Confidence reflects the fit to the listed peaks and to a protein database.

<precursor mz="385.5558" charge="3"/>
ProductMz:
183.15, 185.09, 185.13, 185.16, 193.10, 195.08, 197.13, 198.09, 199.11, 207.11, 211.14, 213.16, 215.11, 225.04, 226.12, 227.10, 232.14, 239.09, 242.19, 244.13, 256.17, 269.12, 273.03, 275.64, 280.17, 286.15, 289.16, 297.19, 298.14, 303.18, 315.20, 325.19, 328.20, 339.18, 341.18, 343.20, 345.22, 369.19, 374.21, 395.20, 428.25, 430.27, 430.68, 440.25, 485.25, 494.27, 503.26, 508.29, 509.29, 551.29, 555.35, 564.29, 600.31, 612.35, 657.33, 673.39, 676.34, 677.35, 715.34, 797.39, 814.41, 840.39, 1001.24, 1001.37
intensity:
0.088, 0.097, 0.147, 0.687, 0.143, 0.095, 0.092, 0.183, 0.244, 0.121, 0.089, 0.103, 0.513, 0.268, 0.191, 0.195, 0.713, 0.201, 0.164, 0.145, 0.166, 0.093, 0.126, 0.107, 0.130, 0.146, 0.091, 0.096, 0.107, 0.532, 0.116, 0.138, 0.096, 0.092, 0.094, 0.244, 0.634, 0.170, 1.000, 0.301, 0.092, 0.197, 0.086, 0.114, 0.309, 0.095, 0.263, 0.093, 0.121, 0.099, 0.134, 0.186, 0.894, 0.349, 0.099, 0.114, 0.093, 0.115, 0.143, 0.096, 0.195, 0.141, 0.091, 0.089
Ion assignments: a2 = 185.16, internal PE-CO = 199.11, b2 = 213.16, y2-NH3 = 215.11, internal PE = 227.10, y2 = 232.14, internal IK = 242.19, y3-NH3 = 286.15, internal PEA = 298.14, y3 = 303.18, internal KVD = 343.20, y4 = 374.21, internal KVDP = 440.25, y5-H2O = 485.25, y5 = 503.26, b5 = 555.35, y6 = 600.31, y7 = 715.34, y8-NH3 = 797.39, y8 = 814.41
First choice: VIKVDPEAAGR
Conf.: 0.99
Mods: none
Chemical formula: C50H87N15O16
Monoisotopic mass: 1153.6455 Da

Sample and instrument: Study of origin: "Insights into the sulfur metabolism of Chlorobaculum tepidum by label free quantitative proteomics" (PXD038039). The analysed material came from Chlorobaculum tepidum TLS. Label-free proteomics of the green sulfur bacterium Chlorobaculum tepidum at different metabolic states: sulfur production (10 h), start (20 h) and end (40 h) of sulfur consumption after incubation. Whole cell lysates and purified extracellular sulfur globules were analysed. Conditions of this sample: material: whole cell lysate; time: 40 hours post incubation. Enzymatic digestion was performed using trypsin. Fragmentation by HCD.